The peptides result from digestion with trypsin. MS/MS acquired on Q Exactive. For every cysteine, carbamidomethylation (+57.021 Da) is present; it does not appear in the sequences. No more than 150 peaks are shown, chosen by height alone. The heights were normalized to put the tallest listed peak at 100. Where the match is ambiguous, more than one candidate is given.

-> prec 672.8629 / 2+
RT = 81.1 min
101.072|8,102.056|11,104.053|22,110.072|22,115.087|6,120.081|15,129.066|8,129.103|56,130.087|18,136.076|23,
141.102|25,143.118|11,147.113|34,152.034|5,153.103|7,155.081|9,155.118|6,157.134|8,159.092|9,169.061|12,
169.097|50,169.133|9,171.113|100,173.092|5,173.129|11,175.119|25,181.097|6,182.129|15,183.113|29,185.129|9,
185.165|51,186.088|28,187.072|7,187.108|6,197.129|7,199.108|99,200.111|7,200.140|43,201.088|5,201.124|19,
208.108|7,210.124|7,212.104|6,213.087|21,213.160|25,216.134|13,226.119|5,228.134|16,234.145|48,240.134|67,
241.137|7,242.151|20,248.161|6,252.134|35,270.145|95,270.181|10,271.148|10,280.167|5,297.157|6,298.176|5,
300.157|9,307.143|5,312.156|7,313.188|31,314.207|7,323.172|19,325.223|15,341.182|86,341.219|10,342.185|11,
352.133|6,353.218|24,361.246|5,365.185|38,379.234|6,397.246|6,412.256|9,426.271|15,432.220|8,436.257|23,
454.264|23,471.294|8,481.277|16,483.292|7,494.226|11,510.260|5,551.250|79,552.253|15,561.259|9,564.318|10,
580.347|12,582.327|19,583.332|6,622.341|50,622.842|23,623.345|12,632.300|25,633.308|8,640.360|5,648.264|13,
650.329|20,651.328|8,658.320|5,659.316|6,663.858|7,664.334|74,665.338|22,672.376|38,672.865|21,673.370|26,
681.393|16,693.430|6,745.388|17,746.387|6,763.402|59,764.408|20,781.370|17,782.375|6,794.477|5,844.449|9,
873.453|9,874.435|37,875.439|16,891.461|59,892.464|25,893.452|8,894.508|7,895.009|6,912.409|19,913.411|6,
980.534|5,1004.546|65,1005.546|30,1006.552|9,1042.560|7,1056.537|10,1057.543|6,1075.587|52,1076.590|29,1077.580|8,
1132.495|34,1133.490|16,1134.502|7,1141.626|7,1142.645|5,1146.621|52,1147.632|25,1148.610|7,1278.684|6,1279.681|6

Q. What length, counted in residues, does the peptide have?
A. 13 residues in total.

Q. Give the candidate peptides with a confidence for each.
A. TPAALQVIGEMSK [99%]

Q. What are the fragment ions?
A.
m/z 101.072: imm Q
m/z 102.056: imm E
m/z 104.053: imm M
m/z 129.103: y1-H2O
m/z 130.087: y1-NH3
m/z 141.102: internal PA-CO
m/z 147.113: y1
m/z 157.134: internal AL-CO
m/z 169.061: internal GE-H2O
m/z 169.097: internal PA
m/z 171.113: a2
m/z 181.097: b2-H2O
m/z 185.129: internal AL
m/z 185.165: internal VI-CO
m/z 187.072: internal GE
m/z 199.108: b2
m/z 200.111: b2 iso1
m/z 200.140: internal QV-CO
m/z 213.160: internal VI
m/z 216.134: y2-H2O
m/z 228.134: internal QV
m/z 234.145: y2
m/z 240.134: internal PAA
m/z 241.137: internal PAA iso1
m/z 242.151: a3
m/z 252.134: b3-H2O
m/z 270.145: b3
m/z 270.181: internal VIG
m/z 271.148: b3 iso1
m/z 300.157: internal IGE
m/z 313.188: a4
m/z 323.172: b4-H2O
m/z 341.182: b4
m/z 341.219: internal LQV
m/z 342.185: b4 iso1
m/z 353.218: internal PAAL
m/z 365.185: y3
m/z 412.256: internal ALQV
m/z 426.271: a5
m/z 436.257: b5-H2O
m/z 454.264: b5
m/z 481.277: internal PAALQ
m/z 494.226: y4
m/z 551.250: y5
m/z 552.253: y5 iso1
m/z 564.318: b6-H2O
m/z 580.347: internal PAALQV
m/z 582.327: b6
m/z 583.332: b6 iso1
m/z 622.341: y12++
m/z 622.842: y12++ iso1
m/z 623.345: y12++ iso2
m/z 663.858: parent-H2O++
m/z 664.334: y6
m/z 665.338: y6 iso1
m/z 672.865: parent++
m/z 673.370: parent++ iso1
m/z 681.393: b7
m/z 745.388: y7-H2O
m/z 746.387: y7-H2O iso1
m/z 763.402: y7
m/z 764.408: y7 iso1
m/z 794.477: b8
m/z 873.453: y8-H2O
m/z 874.435: y8-NH3
m/z 875.439: y8-NH3 iso1
m/z 891.461: y8
m/z 892.464: y8 iso1
m/z 980.534: b10
m/z 1004.546: y9
m/z 1005.546: y9 iso1
m/z 1006.552: y9 iso2
m/z 1075.587: y10
m/z 1076.590: y10 iso1
m/z 1146.621: y11
m/z 1147.632: y11 iso1
Likely also present: VSFNSAAVANPDVIAEAADR, charge 3, m/z 673.01; its peaks: y1 175.119, b2 187.108, y4 432.220, y6 632.300, y8 844.449, y10 1056.537